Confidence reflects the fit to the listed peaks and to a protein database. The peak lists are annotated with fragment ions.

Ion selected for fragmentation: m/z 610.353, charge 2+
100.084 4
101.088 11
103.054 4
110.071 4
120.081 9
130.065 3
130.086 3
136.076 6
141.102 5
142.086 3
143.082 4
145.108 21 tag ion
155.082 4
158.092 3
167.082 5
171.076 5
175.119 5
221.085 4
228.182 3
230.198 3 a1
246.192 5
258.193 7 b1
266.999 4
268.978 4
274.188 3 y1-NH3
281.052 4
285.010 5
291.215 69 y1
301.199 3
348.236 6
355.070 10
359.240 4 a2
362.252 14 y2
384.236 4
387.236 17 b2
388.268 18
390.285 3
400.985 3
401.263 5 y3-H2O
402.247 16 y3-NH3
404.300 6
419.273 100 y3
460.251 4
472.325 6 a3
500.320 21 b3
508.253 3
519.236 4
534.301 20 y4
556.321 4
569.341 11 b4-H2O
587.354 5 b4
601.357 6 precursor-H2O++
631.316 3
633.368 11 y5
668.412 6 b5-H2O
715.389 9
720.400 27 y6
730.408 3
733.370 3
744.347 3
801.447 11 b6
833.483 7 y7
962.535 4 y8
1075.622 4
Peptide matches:
1) [iTRAQ4plex]-LELSVDGAK[iTRAQ4plex] - fairly confident
Formula: C48[13C]6H94N12[15N]2O17
Intensity explained: 66%
Bonds covered: 8 of 8
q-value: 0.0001

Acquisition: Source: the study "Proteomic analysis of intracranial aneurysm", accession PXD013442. The specimen is from Homo sapiens. Recorded for this sample: material: brain vessel tissue; groups in itraq mix: control and three intracranial aneurysm subgroups (pooled). Cleavage enzyme: trypsin. Instrument: LTQ Orbitrap; fragmentation: HCD.